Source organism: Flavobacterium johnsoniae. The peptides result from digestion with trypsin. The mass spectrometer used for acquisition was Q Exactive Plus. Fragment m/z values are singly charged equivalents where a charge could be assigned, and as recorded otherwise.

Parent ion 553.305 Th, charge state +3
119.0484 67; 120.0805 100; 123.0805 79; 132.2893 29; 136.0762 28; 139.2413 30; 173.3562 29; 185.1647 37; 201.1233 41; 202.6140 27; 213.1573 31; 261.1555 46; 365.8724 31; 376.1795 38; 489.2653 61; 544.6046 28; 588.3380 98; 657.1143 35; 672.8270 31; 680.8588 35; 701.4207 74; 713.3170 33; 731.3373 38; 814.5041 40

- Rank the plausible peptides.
  * LSDASQELLLVLDNK | 0.99

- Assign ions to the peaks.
    201.12 b2
  261.16 y2
  376.18 y3
  489.27 y4
  588.34 y5
  701.42 y6
  713.32 b7-H2O
  814.50 y7

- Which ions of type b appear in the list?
  b2.

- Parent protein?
  Beta-N-acetylhexosaminidase (BKM63_21930, A0A1J7BM64), residues 639 to 653; it is shared, with other genes numbering 1.

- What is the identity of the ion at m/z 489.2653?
  That's y4 at m/z 489.2653, in other words the last 4 residues (LDNK), charge 1+.